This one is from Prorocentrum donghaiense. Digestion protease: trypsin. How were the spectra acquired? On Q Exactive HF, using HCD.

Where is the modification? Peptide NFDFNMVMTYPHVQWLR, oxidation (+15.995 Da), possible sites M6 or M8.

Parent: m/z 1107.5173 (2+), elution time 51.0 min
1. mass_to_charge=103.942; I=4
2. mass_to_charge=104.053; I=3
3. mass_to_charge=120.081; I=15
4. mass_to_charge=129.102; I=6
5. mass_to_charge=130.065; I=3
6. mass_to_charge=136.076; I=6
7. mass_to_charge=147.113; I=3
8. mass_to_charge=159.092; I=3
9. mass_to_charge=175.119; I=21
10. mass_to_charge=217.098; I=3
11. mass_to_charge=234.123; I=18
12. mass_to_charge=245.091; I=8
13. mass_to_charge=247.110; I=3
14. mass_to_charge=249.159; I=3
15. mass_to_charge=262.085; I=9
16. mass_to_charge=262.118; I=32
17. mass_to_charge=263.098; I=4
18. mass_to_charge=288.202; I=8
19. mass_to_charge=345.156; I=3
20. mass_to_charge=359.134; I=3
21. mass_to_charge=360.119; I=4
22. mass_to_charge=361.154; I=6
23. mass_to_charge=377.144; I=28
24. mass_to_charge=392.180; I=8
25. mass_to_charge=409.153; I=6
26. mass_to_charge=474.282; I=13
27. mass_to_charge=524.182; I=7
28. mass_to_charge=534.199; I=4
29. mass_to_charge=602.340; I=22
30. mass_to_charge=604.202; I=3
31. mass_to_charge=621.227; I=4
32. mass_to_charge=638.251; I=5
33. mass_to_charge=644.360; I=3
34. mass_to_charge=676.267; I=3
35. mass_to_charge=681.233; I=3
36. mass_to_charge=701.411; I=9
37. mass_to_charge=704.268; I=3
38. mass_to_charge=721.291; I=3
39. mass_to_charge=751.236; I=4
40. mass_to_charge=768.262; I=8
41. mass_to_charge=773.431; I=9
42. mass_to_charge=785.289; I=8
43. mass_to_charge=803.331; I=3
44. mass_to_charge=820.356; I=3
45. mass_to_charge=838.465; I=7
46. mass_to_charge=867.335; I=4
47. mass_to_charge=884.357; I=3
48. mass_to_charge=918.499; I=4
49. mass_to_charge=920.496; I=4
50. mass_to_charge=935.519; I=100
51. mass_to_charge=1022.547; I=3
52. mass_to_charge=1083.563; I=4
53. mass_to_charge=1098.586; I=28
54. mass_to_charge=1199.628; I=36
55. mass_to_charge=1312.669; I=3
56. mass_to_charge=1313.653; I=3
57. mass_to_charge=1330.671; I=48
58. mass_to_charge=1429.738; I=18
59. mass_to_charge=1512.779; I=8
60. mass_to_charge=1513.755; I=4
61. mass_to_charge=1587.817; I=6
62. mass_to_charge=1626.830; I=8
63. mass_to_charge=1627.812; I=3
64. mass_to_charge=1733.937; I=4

The modification is located at M6, i.e. NFDFNM(ox)VMTYPHVQWLR. Ion(s) b6 at 785.289, y10 at 1330.671 and y11 at 1429.738: match for M6, no match for M8.

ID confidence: near certain
Peaks accounted for: 104.053 (M immonium), 120.081 (F immonium), 136.076 (Y immonium), 159.092 (W immonium), 175.119 (y1), 234.123 (a2), 245.091 (b2-NH3), 247.110 (M(ox)V internal), 262.085 (NM(ox) internal), 262.118 (b2), 288.202 (y2), 359.134 (b3-H2O), 360.119 (b3-NH3), 361.154 (NM(ox)V internal), 377.144 (b3), 409.153 (FNM(ox) internal), 474.282 (y3), 524.182 (DFNM(ox) internal), 602.340 (y4), 621.227 (b5-NH3), 638.251 (b5), 701.411 (y5), 721.291 (b6-CH4SO), 768.262 (b6-NH3), 785.289 (b6), 820.356 (b7-CH4SO), 838.465 (y6), 867.335 (b7-NH3), 884.357 (b7), 918.499 (y7-NH3), 935.519 (y7), 1098.586 (y8), 1199.628 (y9), 1312.669 (y10-H2O), 1313.653 (y10-NH3), 1330.671 (y10), 1429.738 (y11), 1512.779 (y12-CH4SO)